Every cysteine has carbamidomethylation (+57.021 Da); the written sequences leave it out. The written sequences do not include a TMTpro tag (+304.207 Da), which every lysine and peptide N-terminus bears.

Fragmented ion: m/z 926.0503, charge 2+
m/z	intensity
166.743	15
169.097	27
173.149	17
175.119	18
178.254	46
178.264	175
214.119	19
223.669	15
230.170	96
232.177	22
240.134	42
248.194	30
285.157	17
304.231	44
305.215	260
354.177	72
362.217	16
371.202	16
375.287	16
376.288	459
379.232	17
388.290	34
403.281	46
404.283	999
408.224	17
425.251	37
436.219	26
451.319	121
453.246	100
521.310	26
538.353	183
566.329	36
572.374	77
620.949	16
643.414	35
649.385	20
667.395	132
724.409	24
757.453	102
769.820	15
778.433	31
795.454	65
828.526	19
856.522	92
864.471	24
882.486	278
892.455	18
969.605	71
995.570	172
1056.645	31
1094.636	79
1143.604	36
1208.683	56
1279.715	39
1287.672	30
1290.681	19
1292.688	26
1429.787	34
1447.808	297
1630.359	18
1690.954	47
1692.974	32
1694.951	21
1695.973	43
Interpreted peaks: b1 404.283; a1 376.288; y11 1447.808; y5 882.486; tag ion 305.215; y2 538.353; y6 995.570; y3 667.395; y1 451.319; b5 757.453; PAANV internal 453.246; b6 856.522; y7 1094.636; b3 572.374; PAAN internal 354.177; b7 969.605; y4 795.454; y8 1208.683; PAA internal 240.134; y9 1279.715; PAANVL internal 566.329; b4 643.414; y11-H2O 1429.787; b8 1056.645; y4-NH3 778.433; PA internal 169.097; y11^2+ 724.409; y5-H2O 864.471; y3-H2O 649.385; a6 828.526; NV internal 214.119; ANV internal 285.157
Possible sequences:
#1 VPAANVLSQESK: 99%
Mods: only the fixed ones
Chemical formula: C69[13C]14H141N17[15N]4O25
Calculated mass: 1850.0759 Da
Matched intensity: 79%
Cleavages seen: 10 of 11
Source protein: Isovaleryl-CoA dehydrogenase, mitochondrial (Ivd, Q9JHI5)
Protein positions: 261-272
Observed mass: 1850.086 Da

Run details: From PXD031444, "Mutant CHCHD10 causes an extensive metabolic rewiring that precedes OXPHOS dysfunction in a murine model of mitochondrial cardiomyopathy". Sample source (organism): Mus musculus. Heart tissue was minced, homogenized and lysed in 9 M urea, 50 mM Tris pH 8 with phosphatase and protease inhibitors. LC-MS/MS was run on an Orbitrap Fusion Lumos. Conditions of this sample: material: heart. Protein digestion was performed with trypsin. Instrument: Orbitrap Fusion Lumos (fragmentation by HCD).